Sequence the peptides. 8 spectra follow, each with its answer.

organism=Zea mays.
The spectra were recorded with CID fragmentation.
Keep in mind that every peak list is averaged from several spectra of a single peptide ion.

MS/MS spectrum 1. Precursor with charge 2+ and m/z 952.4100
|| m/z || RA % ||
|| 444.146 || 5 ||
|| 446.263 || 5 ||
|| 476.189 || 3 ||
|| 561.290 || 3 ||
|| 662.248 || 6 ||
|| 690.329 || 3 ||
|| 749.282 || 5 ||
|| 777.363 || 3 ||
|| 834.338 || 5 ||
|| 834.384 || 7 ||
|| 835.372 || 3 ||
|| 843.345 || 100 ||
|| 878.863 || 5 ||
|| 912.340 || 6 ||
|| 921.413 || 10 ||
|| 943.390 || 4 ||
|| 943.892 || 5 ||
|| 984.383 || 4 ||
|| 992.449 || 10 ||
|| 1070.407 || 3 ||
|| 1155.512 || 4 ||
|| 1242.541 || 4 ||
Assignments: 446.263 (y_4) | 561.290 (y_5) | 690.329 (y_6) | 777.363 (y_7) | 834.384 (y_8) | 921.413 (y_9) | 992.449 (y_10) | 1155.512 (y_11) | 1242.541 (y_12) | 843.345 (y_16(2+)) | 878.863 (y_17(2+)) | 476.189 (b_4) | 662.248 (b_6) | 749.282 (b_7) | 912.340 (b_8) | 1070.407 (b_10) | 834.338 (y_16-18(2+)) | 943.390 (p-18(2+)) | 444.146 (PC[Carbamidomethyl]GE internal) | 943.892 (p-18(2+) M+1)
Best hit: FAPC[Carbamidomethyl]GESYASGSEDGTIR (firm, 99%)
Calculated mass: 1902.8054 Da

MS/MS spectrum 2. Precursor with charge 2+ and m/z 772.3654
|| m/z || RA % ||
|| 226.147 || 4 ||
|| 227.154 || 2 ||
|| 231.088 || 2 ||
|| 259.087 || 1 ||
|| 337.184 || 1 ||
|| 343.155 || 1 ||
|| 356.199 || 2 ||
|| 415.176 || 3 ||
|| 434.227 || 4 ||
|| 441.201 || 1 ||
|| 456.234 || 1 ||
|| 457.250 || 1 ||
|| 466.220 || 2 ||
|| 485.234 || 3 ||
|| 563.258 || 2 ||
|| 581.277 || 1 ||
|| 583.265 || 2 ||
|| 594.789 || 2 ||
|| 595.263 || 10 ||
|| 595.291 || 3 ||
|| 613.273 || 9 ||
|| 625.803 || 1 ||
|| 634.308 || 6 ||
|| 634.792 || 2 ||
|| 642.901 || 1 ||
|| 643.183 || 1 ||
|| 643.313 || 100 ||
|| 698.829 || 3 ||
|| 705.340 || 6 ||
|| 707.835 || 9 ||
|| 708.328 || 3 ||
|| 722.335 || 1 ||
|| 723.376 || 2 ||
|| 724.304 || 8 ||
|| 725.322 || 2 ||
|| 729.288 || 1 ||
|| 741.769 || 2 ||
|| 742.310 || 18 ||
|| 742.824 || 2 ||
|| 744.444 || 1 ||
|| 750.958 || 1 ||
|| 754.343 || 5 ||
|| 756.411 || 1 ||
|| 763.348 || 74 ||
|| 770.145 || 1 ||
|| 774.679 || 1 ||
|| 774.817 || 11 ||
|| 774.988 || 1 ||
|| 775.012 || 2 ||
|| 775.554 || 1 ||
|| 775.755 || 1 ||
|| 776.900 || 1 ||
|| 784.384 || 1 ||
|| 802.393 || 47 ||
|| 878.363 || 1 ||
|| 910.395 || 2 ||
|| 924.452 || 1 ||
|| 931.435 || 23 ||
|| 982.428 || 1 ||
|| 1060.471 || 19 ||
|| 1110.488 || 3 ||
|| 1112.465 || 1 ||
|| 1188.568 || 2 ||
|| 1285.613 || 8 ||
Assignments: 434.227 (y_4) | 634.308 (y_6) | 705.340 (y_7) | 802.393 (y_8) | 931.435 (y_9) | 466.220 (y_9(2+)) | 1060.471 (y_10) | 1188.568 (y_11) | 594.789 (y_11(2+)) | 1285.613 (y_12) | 643.313 (y_12(2+)) | 707.835 (y_13(2+)) | 259.087 (b_2) | 613.273 (b_5) | 742.310 (b_6) | 910.395 (b_8) | 1110.488 (b_10) | 784.384 (y_8-18) | 634.792 (y_12-17(2+)) | 698.829 (y_13-18(2+)) | 595.263 (b_5-18) | 724.304 (b_6-18) | 763.348 (p-18(2+)) | 226.147 (PK internal) | 343.155 (AAEA internal) | 581.277 (PKEEP internal) | 708.328 (y_13(2+) M+1)
Best hit: EEPKEEPAAEATSR (firm, 99%)
Calculated mass: 1542.7162 Da

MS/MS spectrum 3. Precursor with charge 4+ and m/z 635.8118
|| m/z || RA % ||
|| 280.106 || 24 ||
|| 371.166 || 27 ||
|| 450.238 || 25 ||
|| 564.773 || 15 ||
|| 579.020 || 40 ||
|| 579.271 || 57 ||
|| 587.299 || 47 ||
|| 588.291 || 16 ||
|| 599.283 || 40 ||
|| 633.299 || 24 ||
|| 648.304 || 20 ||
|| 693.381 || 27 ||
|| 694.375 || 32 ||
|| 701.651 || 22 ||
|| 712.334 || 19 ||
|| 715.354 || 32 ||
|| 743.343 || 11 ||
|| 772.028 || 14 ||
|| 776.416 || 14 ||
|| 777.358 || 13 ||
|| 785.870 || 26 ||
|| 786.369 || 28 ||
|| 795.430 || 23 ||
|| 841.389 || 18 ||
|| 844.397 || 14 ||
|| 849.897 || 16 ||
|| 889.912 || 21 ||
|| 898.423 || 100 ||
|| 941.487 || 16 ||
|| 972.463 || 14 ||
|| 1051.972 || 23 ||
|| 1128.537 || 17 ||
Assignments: 450.238 (y_4) | 587.299 (y_5) | 715.354 (y_6) | 844.397 (y_7) | 1128.537 (y_10) | 564.773 (y_10(2+)) | 633.299 (y_11(2+)) | 712.334 (y_13(2+)) | 785.870 (y_14(2+)) | 849.897 (y_15(2+)) | 898.423 (y_16(2+)) | 599.283 (y_16(3+)) | 648.304 (y_17(3+)) | 1051.972 (y_18(2+)) | 701.651 (y_18(3+)) | 579.020 (y_20(4+)) | 777.358 (y_14-17(2+)) | 841.389 (y_15-17(2+)) | 889.912 (y_16-17(2+)) | 371.166 (PIC[Carbamidomethyl] internal) | 743.343 (PIC[Carbamidomethyl]FPQ internal) | 579.271 (y_20(4+) M+1) | 786.369 (y_14(2+) M+1)
Best hit: GGIPIC[Carbamidomethyl]FPQFGTHGNLEQHGFAR (firm, 99%)
Calculated mass: 2539.2179 Da

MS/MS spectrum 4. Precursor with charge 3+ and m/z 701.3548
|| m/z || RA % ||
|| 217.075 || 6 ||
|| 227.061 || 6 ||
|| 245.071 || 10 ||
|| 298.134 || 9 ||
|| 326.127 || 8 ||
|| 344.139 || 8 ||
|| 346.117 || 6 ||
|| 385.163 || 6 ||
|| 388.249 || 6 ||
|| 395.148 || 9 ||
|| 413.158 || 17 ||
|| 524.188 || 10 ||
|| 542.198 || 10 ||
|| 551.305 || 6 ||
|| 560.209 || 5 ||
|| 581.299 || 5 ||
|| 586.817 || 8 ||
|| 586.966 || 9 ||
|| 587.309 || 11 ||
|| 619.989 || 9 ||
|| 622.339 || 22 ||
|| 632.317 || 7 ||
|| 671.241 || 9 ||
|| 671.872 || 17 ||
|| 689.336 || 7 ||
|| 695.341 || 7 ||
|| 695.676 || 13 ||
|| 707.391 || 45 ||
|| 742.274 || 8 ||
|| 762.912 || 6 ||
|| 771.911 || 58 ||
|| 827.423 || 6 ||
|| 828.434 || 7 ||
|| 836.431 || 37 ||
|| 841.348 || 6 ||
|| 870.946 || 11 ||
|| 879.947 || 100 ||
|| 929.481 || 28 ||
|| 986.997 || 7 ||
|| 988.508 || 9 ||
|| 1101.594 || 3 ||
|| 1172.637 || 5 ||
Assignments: 388.249 (y_4) | 632.317 (y_6) | 988.508 (y_9) | 1101.594 (y_10) | 551.305 (y_10(2+)) | 1172.637 (y_11) | 586.817 (y_11(2+)) | 622.339 (y_12(2+)) | 671.872 (y_13(2+)) | 707.391 (y_14(2+)) | 771.911 (y_15(2+)) | 836.431 (y_16(2+)) | 879.947 (y_17(2+)) | 586.966 (y_17(3+)) | 929.481 (y_18(2+)) | 619.989 (y_18(3+)) | 986.997 (y_19(2+)) | 245.071 (b_2) | 344.139 (b_3) | 560.209 (b_5) | 762.912 (y_15-18(2+)) | 827.423 (y_16-18(2+)) | 870.946 (y_17-18(2+)) | 227.061 (b_2-18) | 326.127 (b_3-18) | 413.158 (b_4-18) | 542.198 (b_5-18) | 671.241 (b_6-18) | 742.274 (b_7-18) | 841.348 (b_8-18) | 217.075 (a_2) | 695.341 (p-18(3+)) | 695.676 (p-17(3+)) | 346.117 (SEE internal) | 587.309 (y_17(3+) M+1)
Best hit: EDVSEEAVAALDKIEDALGK (firm, 99%)
Calculated mass: 2101.0427 Da

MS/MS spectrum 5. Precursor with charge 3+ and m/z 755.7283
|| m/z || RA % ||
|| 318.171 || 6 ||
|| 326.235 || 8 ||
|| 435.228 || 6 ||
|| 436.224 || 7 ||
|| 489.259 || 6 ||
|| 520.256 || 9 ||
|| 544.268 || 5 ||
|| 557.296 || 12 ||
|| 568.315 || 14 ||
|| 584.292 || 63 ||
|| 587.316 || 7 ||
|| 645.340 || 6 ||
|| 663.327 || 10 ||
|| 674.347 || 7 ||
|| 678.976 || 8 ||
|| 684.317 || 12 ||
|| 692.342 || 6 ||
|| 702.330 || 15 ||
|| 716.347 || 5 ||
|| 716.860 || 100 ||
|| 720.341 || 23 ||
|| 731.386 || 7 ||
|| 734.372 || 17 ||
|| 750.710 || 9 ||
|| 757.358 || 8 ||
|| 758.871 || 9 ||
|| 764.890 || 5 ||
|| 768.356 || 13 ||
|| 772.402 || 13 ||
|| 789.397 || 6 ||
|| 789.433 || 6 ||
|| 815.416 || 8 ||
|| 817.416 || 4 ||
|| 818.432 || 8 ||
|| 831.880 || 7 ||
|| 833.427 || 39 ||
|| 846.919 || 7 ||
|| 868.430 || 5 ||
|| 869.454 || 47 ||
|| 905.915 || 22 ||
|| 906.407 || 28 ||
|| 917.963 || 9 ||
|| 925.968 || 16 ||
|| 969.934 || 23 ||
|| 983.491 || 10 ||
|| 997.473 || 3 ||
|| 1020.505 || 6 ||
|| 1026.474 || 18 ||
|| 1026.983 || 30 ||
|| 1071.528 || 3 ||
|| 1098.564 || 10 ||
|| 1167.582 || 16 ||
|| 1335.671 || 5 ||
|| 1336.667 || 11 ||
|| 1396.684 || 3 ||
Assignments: 568.315 (y_4) | 772.402 (y_6) | 869.454 (y_7) | 435.228 (y_7(2+)) | 983.491 (y_8) | 1167.582 (y_10) | 584.292 (y_10(2+)) | 1335.671 (y_12) | 716.860 (y_13(2+)) | 720.341 (b_7) | 833.427 (b_8) | 1098.564 (b_11) | 1396.684 (b_14) | 764.890 (y_14-17(2+)) | 702.330 (b_7-18) | 815.416 (b_8-18) | 692.342 (a_7)
Best hit: EVAVGTYLPPAPSNPGFVFFR (good, 90%)
Calculated mass: 2264.1630 Da

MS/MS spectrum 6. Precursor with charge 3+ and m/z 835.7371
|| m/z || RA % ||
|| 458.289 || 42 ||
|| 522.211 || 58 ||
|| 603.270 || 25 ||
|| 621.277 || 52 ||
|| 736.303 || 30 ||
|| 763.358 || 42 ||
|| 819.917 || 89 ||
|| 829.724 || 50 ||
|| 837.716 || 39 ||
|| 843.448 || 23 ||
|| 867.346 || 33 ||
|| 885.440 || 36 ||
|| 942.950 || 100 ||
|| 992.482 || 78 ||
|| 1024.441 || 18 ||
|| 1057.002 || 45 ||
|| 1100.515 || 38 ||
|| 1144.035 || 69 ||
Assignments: 458.289 (y_4) | 843.448 (y_8) | 819.917 (y_15(2+)) | 885.440 (y_16(2+)) | 942.950 (y_17(2+)) | 992.482 (y_18(2+)) | 1057.002 (y_19(2+)) | 1100.515 (y_20(2+)) | 1144.035 (y_21(2+)) | 522.211 (b_5) | 621.277 (b_6) | 736.303 (b_7) | 867.346 (b_8) | 1024.441 (b_19(2+)) | 603.270 (b_6-18) | 829.724 (p-18(3+))
Best hit: FASSEVDMPSFVHDIGNVDPTIK (good, 90%)
Calculated mass: 2504.1893 Da

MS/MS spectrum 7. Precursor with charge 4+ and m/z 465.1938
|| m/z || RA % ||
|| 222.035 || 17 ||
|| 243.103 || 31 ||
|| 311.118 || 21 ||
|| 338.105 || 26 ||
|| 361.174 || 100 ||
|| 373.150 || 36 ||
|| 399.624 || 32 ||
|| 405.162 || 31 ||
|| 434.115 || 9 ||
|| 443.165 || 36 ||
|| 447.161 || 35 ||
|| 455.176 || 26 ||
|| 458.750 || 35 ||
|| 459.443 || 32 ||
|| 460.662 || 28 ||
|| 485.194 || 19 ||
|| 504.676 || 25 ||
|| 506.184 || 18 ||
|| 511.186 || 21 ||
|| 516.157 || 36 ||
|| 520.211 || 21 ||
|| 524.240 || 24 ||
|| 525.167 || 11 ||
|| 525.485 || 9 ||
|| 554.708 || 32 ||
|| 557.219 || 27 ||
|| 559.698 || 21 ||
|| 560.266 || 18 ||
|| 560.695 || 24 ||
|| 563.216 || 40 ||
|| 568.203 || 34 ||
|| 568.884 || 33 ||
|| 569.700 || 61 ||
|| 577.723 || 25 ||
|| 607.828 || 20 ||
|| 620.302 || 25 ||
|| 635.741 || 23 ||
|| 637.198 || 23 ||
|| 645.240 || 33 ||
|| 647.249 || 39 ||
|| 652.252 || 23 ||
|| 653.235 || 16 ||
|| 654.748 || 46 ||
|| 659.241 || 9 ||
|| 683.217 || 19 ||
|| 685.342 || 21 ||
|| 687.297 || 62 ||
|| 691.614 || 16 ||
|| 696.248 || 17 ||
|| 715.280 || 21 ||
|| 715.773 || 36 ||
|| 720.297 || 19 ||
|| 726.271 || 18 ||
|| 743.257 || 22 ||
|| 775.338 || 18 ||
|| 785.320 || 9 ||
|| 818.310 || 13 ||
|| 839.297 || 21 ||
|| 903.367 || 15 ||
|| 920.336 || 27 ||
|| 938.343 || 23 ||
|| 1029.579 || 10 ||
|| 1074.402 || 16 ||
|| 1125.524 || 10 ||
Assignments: 361.174 (y_3) | 524.240 (y_4) | 687.297 (y_5) | 903.367 (y_7) | 715.280 (y_11(2+)) | 818.310 (b_7) | 443.165 (y_7-18(2+)) | 569.700 (y_9-17(2+)) | 938.343 (b_8-17) | 577.723 (b_10-17(2+)) | 659.241 (b_11-17(2+))
Best hit: ENQGHHDHESYYGER (good, 90%)
Calculated mass: 1856.7463 Da

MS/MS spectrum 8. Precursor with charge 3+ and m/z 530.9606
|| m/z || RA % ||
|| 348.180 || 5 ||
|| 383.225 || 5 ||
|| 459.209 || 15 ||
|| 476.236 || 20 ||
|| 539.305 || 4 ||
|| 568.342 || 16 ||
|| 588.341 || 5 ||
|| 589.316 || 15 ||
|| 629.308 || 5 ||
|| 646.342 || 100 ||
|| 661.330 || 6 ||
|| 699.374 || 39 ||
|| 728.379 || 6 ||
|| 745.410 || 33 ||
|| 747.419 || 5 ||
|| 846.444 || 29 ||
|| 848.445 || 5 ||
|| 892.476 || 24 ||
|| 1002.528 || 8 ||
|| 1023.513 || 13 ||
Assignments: 348.180 (y_4) | 476.236 (y_5) | 589.316 (y_6) | 646.342 (y_7) | 745.410 (y_8) | 892.476 (y_9) | 1023.513 (y_10) | 568.342 (b_6) | 699.374 (b_7) | 846.444 (b_8) | 1002.528 (b_10) | 459.209 (y_5-17) | 629.308 (y_7-17) | 728.379 (y_8-17) | 383.225 (PSVV internal) | 661.330 (PSVVMF internal)
Best hit: GKPSVVMFVGLQGSGK (good, 90%)
Calculated mass: 1589.8599 Da